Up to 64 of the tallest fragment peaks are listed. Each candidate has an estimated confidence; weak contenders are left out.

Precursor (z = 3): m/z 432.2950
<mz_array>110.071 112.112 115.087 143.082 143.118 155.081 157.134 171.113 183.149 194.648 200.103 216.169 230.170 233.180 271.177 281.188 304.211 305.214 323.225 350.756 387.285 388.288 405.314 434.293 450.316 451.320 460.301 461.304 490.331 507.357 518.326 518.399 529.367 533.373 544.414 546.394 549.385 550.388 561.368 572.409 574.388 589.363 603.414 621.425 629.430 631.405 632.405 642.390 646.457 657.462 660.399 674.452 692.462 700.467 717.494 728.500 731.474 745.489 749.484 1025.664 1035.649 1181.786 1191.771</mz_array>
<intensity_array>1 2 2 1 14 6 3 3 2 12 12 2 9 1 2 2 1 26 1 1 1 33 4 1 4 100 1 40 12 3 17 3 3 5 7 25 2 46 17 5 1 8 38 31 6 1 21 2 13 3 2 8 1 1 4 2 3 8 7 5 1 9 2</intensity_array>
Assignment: LK[TMTpro]GAAVK[TMTpro]
Est. probability: 0.99
Alternative assignments: -
Modifications: a TMTpro tag on K2 and a TMTpro tag on K7; Molecular formula: C47[13C]14H109N11[15N]4O14; Precursor error: +0.2 ppm; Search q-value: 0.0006; Protein: Calcium/calmodulin-dependent protein kinase type II subunit alpha (Camk2a, P11275); Position in protein: 147-153; Precursor neutral mass: 1293.863 Da
Peak labels: 115.09 [internal-AA-28], 143.08 [internal-AA], 143.12 [internal-AV-28], 171.11 [internal-AV], 200.10 [internal-GAA], 305.21 [intact tag], 434.29 [y1-17], 451.32 [y1], 490.33 [internal-K[TMTpro]G], 518.40 [a2], 529.37 [b2-17], 546.39 [b2], 550.39 [y2], 561.37 [internal-K[TMTpro]GA], 603.41 [b3], 621.43 [y3], 632.41 [internal-K[TMTpro]GAA], 646.46 [a4], 674.45 [b4], 692.46 [y4], 717.49 [a5], 745.49 [b5], 749.48 [y5], 1181.79 [y6]

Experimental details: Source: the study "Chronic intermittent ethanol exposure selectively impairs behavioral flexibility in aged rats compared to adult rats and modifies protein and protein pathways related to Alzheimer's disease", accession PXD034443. Sample origin: Rattus norvegicus. Sample details: material: hippocampus; time: young adult (8 weeks old at start); tmt mix: ethanol gavage and water gavage rats; fraction: 12. Digestion protease: trypsin. Instrument of acquisition: Q Exactive HF.